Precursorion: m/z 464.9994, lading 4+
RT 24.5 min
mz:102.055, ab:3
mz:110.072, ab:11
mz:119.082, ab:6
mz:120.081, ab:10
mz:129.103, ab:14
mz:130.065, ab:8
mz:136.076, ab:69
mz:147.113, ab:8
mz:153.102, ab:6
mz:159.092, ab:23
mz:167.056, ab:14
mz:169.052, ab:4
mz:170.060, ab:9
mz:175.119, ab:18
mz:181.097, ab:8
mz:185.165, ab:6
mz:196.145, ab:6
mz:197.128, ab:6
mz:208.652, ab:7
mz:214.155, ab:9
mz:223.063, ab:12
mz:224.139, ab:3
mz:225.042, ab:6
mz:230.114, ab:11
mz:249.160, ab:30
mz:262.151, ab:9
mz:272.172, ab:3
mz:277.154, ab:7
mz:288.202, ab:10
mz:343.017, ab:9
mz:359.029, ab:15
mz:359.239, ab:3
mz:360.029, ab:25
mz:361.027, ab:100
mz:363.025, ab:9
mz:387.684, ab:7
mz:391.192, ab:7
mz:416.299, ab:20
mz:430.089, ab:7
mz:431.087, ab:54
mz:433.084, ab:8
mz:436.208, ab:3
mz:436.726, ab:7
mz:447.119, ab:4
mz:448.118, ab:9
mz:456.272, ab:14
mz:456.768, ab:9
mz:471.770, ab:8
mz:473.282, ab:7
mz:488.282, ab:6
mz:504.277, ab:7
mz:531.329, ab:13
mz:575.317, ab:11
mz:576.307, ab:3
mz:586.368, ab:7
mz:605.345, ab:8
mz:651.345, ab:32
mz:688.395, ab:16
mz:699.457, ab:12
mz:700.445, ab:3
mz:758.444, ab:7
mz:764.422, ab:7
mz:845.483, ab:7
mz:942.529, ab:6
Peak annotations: {"102.055": "immonium E", "129.103": "y1-H2O", "147.113": "y1", "159.092": "immonium W", "208.652": "y3(2+)", "416.299": "y3", "436.726": "y14(4+)", "471.770": "y8(2+)", "531.329": "y4", "758.444": "y6", "845.483": "y7", "942.529": "y8"}
Call: LPM(ox)NKEWPSNLDLRK
Probability correct: 90%
PTMs: oxidation on M3
Mass error: +3.8 ppm
Explained intensity: 15%
Bond coverage: 7 of 14
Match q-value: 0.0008
From protein: Carbamoyl-phosphate synthase [ammonia], mitochondrial (CPS1, P31327)
Residues the ladder does not order: P2-W7, N10-L11, L13-R14
Another precursor seems to contribute: QLLALESR (2+), giving y1 175.119, y2 262.151, y3 391.192, y4 504.277, y5 575.317, y6 688.395

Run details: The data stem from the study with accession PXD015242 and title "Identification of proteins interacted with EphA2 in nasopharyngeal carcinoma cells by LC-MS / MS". The material is from Homo sapiens. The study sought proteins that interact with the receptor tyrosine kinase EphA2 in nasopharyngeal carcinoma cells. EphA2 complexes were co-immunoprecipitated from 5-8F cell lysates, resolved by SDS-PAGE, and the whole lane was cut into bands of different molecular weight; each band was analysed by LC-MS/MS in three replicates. The digest was prepared with trypsin. Mass spectrometer Q Exactive, fragmentation HCD.